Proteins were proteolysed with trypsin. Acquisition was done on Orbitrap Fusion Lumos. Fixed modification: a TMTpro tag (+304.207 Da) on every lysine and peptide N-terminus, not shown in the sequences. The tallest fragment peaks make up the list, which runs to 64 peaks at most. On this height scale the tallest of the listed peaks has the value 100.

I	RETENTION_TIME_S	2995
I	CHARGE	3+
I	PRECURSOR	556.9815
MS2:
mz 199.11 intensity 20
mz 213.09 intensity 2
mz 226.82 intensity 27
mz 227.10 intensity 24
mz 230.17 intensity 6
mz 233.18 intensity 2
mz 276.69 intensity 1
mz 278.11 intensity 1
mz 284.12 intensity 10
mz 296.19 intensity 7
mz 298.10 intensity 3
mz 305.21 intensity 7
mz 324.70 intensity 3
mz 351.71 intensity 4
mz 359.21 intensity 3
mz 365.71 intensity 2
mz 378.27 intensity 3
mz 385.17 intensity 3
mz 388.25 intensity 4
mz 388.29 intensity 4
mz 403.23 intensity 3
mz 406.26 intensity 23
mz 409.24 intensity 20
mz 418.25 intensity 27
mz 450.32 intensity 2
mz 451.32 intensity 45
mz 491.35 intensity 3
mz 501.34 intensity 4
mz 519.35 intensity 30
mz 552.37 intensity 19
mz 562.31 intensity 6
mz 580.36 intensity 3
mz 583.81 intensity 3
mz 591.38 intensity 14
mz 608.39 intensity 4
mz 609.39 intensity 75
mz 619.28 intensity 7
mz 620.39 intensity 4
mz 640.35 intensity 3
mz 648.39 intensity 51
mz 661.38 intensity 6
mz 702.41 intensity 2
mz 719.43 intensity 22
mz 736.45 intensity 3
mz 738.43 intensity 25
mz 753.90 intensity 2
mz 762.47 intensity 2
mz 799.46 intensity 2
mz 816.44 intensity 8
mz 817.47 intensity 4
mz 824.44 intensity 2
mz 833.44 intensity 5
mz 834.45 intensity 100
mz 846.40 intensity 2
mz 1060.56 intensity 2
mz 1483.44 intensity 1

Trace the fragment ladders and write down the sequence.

At charge 3+, a precursor m/z of 556.9815 gives a neutral mass of 1667.923 Da.

We read the y series from the C-terminus, starting from water plus a proton (19.018):
y1 451.32: +432.30 = K(+304.21)
y2 552.37: +101.05 = T
y3 609.39: +57.02 = G
y4 738.43: +129.04 = E
Spacing between the final y ion and MH+: 930.50 = a stretch of undetermined residues

For the b series, read from the N-terminus and start from a proton (1.007):
b1 406.26: +405.25 = T with the terminal +304.21
b2 519.35: +113.09 = L/I
b3 648.39: +129.04 = E
b4 719.43: +71.04 = A
b5 834.45: +115.02 = D

Between the cleavages of b 834.45 and y 738.43, by the precursor mass: 97.06 = P

We match the spectrum to TLEADPEGTK, calculated mass 1667.923 Da. Telling L from I takes more than these masses.

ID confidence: 99%
Peaks accounted for: int PE-CO (199.11), int DP (213.09), int PE (227.10), y2²⁺ (276.69), int ADP (284.12), y3-H2O²⁺ (296.19), cleaved tag (305.21), a1 (378.27), int PEGT (385.17), b1 (406.26), y5-H2O²⁺ (409.24), y5²⁺ (418.25), y1 (451.32), a2 (491.35), b2-H2O (501.34), b2 (519.35), y2 (552.37), y3-H2O (591.38), y3 (609.39), a3 (620.39), b3 (648.39), b4 (719.43), y4 (738.43), b5-H2O (816.44), y5-H2O (817.47), b5 (834.45)
Likely interfering peptide: AGEVYNLGGNSER (3+, m/z 557.29): b3 (562.31), y6 (619.28), b4 (661.38), y8 (846.40)